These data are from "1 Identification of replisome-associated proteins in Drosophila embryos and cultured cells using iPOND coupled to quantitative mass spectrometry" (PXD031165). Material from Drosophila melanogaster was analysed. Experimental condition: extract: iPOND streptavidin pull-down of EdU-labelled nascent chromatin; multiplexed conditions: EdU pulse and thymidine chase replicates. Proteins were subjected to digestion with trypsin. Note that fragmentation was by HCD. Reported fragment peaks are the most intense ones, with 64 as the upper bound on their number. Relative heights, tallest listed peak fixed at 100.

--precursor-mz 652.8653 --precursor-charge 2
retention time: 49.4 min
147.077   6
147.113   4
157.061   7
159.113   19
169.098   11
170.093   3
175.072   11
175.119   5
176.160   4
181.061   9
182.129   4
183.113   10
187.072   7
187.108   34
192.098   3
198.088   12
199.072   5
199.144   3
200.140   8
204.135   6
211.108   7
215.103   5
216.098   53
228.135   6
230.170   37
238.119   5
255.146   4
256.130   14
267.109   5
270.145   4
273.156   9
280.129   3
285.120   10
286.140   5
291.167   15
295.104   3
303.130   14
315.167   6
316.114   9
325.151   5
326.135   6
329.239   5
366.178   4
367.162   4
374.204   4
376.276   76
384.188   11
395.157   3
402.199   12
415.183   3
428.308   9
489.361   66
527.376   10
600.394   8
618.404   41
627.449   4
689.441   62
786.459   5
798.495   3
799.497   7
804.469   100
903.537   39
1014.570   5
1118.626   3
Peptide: VSSQVDAEIK(tmt)
Match probability: 99%
Calculated mass: 1303.7186 Da | Precursor error: -2.0 ppm | Explained intensity: 80% | Cleavages seen: 7 of 9 | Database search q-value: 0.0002 | From protein: ATP synthase subunit d, mitochondrial (ATPsynD, Q24251) | Protein positions: 86-95 | Observed mass: 1303.716 Da | Order taken from the database: V1-S2, S3-Q4
What each peak is:
| m/z | ion |
|---|---|
| 147.08 | int(SS-CO) |
| 157.06 | int(SS-H2O) |
| 159.11 | a2 |
| 169.10 | b2-H2O |
| 175.07 | int(SS) |
| 187.07 | int(DA) |
| 187.11 | b2 |
| 198.09 | int(SQ-H2O) |
| 200.14 | int(QV-CO) |
| 215.10 | int(VD) |
| 216.10 | int(SQ) |
| 228.14 | int(QV) |
| 230.17 | whole tag |
| 256.13 | b3-H2O |
| 285.12 | int(SSQ-H2O) |
| 286.14 | int(VDA) |
| 303.13 | int(SSQ) |
| 315.17 | int(SQV) |
| 316.11 | int(DAE) |
| 374.20 | a4 |
| 376.28 | y1 |
| 384.19 | b4-H2O |
| 402.20 | b4 |
| 415.18 | int(VDAE) |
| 489.36 | y2 |
| 600.39 | y3-H2O |
| 618.40 | y3 |
| 689.44 | y4 |
| 786.46 | y5-H2O |
| 804.47 | y5 |
| 903.54 | y6 |
| 1014.57 | y7-NH3 |
| 1118.63 | y8 |